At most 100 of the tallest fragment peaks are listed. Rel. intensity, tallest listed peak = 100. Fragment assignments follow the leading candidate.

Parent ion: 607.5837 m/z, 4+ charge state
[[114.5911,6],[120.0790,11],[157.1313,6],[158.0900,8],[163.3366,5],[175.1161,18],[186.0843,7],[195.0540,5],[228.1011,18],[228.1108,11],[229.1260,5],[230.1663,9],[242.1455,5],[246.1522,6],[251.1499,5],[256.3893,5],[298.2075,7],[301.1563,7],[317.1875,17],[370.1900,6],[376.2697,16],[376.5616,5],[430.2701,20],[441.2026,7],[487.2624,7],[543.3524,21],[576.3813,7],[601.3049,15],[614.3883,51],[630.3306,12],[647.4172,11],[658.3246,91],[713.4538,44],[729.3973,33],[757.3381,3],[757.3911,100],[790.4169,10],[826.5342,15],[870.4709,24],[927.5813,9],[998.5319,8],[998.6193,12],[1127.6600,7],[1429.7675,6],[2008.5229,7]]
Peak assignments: y1 175.1161, y2 246.1522, y3 317.1875, y4 430.2701, y5 543.3524, y6 614.3883, y7 713.4538, y8 826.5342, y9 927.5813, y10 998.6193, y11 1127.6600, y15 1429.7675, b3 487.2624, b5 601.3049, b6 658.3246, b7 757.3911, b8 870.4709, b9 998.5319, y1-NH3 158.0900, y2-NH3 229.1260, a6 630.3306, a7 729.3973, int QG 186.0843, int IQ 242.1455, int ALL 298.2075, intact tag 230.1663
Peptide candidates: {"[+229.1629]-AGEGGGVIQGSASEATLVALLAAR": "99%"}
Modifications: a TMT 6/10/11-plex tag on the N-terminus | Elemental formula: C101[13C]4H180N29[15N]O35 | Precursor mass error: -11.3 ppm | Share of listed intensity explained: 79% | Cleavages seen: 17 of 23 | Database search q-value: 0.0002 | Protein match: Aromatic-L-amino-acid decarboxylase (Ddc, O88533) | Neutral mass: 2426.306 Da | Order taken from the database: A1-E3, G10-S13

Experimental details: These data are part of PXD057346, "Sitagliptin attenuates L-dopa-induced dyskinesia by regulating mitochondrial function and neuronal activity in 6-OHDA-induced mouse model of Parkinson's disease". This sample is of Mus musculus origin. Conditions of this sample: run type: fraction series; material: striatum; mixed conditions: vehicle + L-dopa and sitagliptin + L-dopa; fraction: fraction 05. Cleavage enzyme: trypsin. Instrument = Orbitrap Exploris 240; fragmentation = HCD.